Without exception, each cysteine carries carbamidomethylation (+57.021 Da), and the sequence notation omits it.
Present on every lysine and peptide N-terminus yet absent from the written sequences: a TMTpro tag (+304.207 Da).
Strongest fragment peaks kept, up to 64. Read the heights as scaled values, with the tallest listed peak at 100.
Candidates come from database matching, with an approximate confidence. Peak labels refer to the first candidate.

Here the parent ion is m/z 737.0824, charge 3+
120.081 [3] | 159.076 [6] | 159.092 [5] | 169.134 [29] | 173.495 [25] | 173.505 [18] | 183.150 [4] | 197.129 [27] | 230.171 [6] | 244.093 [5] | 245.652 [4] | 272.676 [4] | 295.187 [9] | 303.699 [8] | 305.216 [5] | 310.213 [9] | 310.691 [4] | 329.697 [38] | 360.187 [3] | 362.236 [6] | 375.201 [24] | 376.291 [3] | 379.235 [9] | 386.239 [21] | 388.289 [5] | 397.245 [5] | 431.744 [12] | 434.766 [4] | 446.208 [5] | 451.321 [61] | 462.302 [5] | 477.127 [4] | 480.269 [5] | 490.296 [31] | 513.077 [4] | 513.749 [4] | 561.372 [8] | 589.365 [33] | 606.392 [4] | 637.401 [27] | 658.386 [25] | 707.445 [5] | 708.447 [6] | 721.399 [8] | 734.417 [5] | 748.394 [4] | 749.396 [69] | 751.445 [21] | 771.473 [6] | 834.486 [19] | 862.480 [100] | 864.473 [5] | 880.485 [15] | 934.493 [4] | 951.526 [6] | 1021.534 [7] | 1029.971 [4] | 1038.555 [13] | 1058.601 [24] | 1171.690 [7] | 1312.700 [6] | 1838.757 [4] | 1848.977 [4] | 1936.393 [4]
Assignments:
* 451.321 = y1
* 637.401 = y2
* 751.445 = y3
* 880.485 = y4
* 951.526 = y5
* 1038.555 = y6
* 362.236 = b1
* 490.296 = b2
* 589.365 = b3
* 749.396 = b4
* 862.480 = b5
* 1058.601 = b7
* 1171.690 = b8
* 310.691 = y2-17^2+
* 734.417 = y3-17
* 431.744 = y4-18^2+
* 934.493 = y5-17
* 1021.534 = y6-17
* 462.302 = a2
* 561.372 = a3
* 721.399 = a4
* 834.486 = a5
* 159.076 = internal SA
* 169.134 = internal PV-28
* 197.129 = internal PV
* 244.093 = internal EN
* 310.213 = internal LPV
* 397.245 = internal PVIS
* 159.092 = imm W
* 305.216 = intact tag
Plausible peptides: {"GQVCLPVISAENWK": 0.99}
Calculated monoisotopic mass: 2208.2222 Da | Error: +1.4 ppm | Bonds covered: 12 of 13 | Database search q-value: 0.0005 | Observed mass: 2208.225 Da | Residues whose order the peaks leave open: P6-V7

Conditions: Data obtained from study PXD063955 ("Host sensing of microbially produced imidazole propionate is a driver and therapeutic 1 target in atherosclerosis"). Material from Mus musculus was analysed. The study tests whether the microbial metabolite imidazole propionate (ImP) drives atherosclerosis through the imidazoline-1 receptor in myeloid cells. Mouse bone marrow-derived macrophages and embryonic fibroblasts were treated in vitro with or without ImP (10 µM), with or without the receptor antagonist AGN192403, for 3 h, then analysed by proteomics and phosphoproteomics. Digestion: trypsin. Fragmentation: HCD; instrument: Orbitrap Fusion.